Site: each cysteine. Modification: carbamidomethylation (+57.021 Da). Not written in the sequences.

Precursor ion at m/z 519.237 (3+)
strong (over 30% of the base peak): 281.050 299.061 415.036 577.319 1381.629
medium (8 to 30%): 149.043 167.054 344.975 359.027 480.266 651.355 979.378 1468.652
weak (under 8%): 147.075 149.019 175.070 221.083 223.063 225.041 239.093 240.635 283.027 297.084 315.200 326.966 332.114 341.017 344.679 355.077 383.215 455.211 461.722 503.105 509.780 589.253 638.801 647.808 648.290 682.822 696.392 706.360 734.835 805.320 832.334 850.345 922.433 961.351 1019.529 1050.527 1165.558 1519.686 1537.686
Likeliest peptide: SSSEDKSEEPPHAR [99%]
Molecular formula: C62H98N20O27; Monoisotopic mass: 1554.6910 Da; Explained intensity: 33%; Backbone bonds with an ion: 10 of 13; Order not fixed by the main ion series: S7-E8, H12-R14
Peak identities: [(383.22, "y3"), (480.27, "y4"), (240.64, "y4(2+)"), (577.32, "y5"), (706.36, "y6"), (922.43, "y8"), (461.72, "y8(2+)"), (1050.53, "y9"), (1165.56, "y10"), (647.81, "y11(2+)"), (1381.63, "y12"), (1468.65, "y13"), (734.84, "y13(2+)"), (175.07, "b2"), (850.35, "b8"), (979.38, "b9"), (344.68, "y6-H2O(2+)"), (638.80, "y11-H2O(2+)"), (832.33, "b8-H2O"), (147.08, "a2")]

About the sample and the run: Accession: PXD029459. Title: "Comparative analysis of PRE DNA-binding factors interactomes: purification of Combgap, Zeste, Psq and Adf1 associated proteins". Taxonomy: Drosophila melanogaster. Experimental condition: strain: S2 cells; material: nuclear extract; extract: immunoprecipitation eluate. The digesting enzyme was trypsin. Instrument = Orbitrap Fusion Lumos.